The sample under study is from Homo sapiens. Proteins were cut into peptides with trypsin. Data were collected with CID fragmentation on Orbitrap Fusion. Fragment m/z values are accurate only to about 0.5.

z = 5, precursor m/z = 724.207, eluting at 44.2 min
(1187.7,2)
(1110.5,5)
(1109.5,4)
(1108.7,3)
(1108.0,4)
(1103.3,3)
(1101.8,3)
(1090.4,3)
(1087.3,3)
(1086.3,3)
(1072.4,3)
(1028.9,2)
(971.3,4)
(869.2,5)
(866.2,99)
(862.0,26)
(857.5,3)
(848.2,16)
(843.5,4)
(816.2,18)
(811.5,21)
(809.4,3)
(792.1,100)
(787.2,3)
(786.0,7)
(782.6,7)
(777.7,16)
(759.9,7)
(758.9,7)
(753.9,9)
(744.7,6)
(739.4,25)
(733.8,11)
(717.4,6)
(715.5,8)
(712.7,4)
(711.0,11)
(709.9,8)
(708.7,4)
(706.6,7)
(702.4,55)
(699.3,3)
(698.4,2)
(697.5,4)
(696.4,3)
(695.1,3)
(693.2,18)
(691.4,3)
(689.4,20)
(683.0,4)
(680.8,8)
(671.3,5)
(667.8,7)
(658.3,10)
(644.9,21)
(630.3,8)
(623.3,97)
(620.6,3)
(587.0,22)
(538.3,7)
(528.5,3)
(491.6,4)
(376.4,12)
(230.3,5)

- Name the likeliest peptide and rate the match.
  1. [TMT6plex]-QVEK[TMT6plex]NDDDQK[TMT6plex]IEQDGIK[TMT6plex]PEDK[TMT6plex]: 99%

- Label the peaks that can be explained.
  376.4 -> y1, 587.0 -> b6++, 623.3 -> y7++, 630.3 -> b10+++, 680.8 -> y8++, 699.3 -> y4-H2O, 711.0 -> b12+++, 717.4 -> y4, 739.4 -> y13+++, 777.7 -> y14+++, 792.1 -> b14+++, 816.2 -> y15+++, 1187.7 -> y6

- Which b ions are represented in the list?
  b6, b10, b12 and b14.

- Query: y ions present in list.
  y1, y4, y6, y7, y8, y13, y14 and y15.

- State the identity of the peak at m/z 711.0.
  It is b12+++ at m/z 711.0: the first 12 residues (QVEKNDDDQKIE), charge 3+.

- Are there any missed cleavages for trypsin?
  Yes, 2; the enzyme did not cut after K4 and K10.